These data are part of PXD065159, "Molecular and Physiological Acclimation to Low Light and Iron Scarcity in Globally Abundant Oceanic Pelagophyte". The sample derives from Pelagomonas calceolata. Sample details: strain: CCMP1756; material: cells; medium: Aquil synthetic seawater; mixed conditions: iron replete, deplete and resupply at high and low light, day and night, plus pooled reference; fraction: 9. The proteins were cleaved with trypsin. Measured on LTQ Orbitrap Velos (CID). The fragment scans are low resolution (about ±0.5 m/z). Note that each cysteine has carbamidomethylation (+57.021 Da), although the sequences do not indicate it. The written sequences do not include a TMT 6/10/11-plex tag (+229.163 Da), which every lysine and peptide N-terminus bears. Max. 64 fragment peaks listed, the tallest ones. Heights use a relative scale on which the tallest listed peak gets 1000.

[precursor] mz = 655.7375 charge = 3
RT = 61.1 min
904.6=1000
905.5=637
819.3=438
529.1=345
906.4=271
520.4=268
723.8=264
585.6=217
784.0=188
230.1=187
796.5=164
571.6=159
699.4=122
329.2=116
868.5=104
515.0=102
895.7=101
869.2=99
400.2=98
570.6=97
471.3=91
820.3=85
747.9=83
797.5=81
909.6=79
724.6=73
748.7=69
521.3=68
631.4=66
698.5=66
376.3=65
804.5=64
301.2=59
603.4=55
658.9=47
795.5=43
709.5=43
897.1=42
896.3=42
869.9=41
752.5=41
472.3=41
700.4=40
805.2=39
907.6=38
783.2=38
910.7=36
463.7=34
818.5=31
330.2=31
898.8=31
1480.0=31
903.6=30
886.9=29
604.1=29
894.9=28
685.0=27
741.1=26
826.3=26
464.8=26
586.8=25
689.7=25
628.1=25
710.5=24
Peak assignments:
376.3,y1 +K
520.4,y3 +GS
796.5,y5 +FE
909.6,y6 +L
698.5,y8++ +EK
747.9,y9++ +V
784.0,y10++ +A
819.3,y11++ +A
329.2,b1 +V
400.2,b2 +A
471.3,b3 +A
570.6,b4 +V
699.4,b5 +E
529.1,b6++ +K
585.6,b7++ +L
658.9,b8++ +F
723.8,b9++ +E
795.5,b11++ +GS
631.4,y4-H2O
301.2,a1
521.3,y3 isotope
700.4,b5 isotope
797.5,y5 isotope
910.7,y6 isotope
Interpretation: VAAVEKLFEGSK (secure, 99%)
Formula: C82[13C]12H156N17[15N]3O24
Calculated mass: 1964.1915 Da
Precursor mass error: -0.4 ppm
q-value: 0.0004
Order not fixed by the main ion series: G10-S11